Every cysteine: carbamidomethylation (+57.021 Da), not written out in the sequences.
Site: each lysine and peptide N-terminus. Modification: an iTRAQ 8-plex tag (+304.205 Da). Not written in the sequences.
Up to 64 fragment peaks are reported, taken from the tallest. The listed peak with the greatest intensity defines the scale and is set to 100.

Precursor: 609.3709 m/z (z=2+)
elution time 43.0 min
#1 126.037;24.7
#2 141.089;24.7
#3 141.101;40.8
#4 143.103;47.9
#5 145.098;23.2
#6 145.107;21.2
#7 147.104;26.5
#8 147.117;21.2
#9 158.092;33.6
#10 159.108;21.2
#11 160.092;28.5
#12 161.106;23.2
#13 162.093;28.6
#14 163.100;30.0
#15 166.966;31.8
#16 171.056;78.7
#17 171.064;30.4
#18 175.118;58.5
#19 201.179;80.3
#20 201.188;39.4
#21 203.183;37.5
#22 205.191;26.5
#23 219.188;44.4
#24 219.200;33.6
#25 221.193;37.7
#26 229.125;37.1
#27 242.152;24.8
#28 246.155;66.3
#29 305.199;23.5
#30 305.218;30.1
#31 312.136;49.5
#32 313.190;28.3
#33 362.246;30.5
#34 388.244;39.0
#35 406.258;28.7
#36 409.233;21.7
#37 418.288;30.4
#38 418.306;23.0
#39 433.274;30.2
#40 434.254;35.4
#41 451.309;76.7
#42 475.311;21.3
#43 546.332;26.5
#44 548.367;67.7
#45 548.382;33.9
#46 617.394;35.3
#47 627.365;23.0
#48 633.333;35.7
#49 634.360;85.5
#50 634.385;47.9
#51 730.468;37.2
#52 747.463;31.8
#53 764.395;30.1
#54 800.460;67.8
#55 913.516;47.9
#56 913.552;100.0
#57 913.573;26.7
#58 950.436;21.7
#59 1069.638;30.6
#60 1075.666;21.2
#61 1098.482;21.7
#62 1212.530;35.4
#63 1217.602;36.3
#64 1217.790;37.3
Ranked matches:
1) LQALLEAR (90%)
Explained intensity: 12%; Cleavages seen: 5 of 7; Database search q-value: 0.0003; Protein match: E3 ubiquitin-protein ligase TRIP12 (Trip12, G5E870); Position in protein: 408-415; Order taken from the database: Q2-A3, L5-E6
Interpreted peaks: [(175.118, "y1"), (246.155, "y2"), (800.460, "y7"), (617.394, "b3"), (730.468, "b4"), (158.092, "y1-NH3")]

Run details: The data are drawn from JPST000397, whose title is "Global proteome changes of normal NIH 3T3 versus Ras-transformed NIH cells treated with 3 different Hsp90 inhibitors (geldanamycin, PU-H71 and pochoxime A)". Source organism: Mus musculus. Protease used: trypsin. MS used: TripleTOF 5600.